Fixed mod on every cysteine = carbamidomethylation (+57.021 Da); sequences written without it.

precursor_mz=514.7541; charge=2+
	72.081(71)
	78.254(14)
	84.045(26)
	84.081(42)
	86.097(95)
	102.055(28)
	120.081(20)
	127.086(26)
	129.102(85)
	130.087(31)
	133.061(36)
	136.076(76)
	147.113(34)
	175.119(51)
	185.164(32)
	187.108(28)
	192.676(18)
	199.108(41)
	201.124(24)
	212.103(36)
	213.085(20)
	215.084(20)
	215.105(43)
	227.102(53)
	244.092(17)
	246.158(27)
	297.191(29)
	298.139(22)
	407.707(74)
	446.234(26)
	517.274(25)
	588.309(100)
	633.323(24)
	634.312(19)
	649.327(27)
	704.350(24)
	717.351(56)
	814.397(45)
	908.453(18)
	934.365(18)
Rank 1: VDPEAAAEAR
Probability: 0.99
Alternative assignments: none in contention
Mods: none
Matched intensity: 41%
Backbone bonds with an ion: 7 of 9
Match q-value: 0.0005
Order taken from the database: V1-D2, A7-E8
Marked peaks:
  72.081 imm V
  84.045 imm E-H2O
  102.055 imm E
  175.119 y1
  187.108 a2
  215.105 b2
  246.158 y2
  298.139 int(PEA)
  407.707 y8++
  446.234 y4
  517.274 y5
  588.309 y6
  717.351 y7
  814.397 y8

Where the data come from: Protease used: trypsin. Acquired on Q Exactive HF with HCD.